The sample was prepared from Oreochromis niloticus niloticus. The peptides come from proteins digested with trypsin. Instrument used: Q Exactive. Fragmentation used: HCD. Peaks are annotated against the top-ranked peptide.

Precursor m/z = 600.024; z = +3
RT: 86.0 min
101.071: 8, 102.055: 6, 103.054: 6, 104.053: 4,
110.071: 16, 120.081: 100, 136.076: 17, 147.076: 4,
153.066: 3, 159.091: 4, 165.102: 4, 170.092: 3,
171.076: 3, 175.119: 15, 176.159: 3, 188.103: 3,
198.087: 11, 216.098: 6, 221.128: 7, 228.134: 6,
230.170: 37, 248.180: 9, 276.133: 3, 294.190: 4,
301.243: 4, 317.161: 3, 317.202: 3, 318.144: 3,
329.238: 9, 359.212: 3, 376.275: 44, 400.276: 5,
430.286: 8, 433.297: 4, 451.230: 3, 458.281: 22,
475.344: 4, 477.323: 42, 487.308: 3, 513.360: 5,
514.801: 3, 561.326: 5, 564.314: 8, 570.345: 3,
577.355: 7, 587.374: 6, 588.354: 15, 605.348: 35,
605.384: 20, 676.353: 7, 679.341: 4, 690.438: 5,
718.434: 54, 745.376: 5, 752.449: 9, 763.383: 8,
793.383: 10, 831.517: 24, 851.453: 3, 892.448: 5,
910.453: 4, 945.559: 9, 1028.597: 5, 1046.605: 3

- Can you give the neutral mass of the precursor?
  Subtract 1.00728 from the m/z and multiply the result by 3: 1797.050 Da.

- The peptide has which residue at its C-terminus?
  Lysine (K).

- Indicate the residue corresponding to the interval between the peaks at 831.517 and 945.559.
  The residue matching the gap of 114.042 is asparagine (N), residue mass 114.043.

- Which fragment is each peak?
  y1+ +K(tmt) 376.275
y2+ +T 477.323
y3+ +Q 605.384
y4+ +F 752.449
b1+ +(tmt)-V 329.238
b2+ +E 458.281
b3+ +F 605.348
b4+ +L 718.434
b5+ +L 831.517
b6+ +N 945.559
b7+ +T 1046.605
y3-H2O+ 587.374
y3-NH3+ 588.354
y3-H2O++ 294.190
b7-H2O+ 1028.597
a1+ 301.243
a2+ 430.286
a3+ 577.355
a4+ 690.438
int. NT-CO 188.103
int. NT-H2O 198.087
int. NT 216.098
int. LN 228.134
int. FQ 276.133
imm. Q 101.071
imm. E 102.055
imm. F 120.081
whole tag 230.170

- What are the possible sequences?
  1) (tmt)-VEFLLNTFQTK(tmt) - 99%

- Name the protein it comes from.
  Collagen type VI alpha 6 chain (COL6A6, I3J105), residues 359 to 369.

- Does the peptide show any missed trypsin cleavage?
  It has none.

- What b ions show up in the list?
  b1, b2, b3, b4, b5, b6 and b7.

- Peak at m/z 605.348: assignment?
  That's b3+ at m/z 605.348, in other words the first 3 residues (VEF), charge 1+.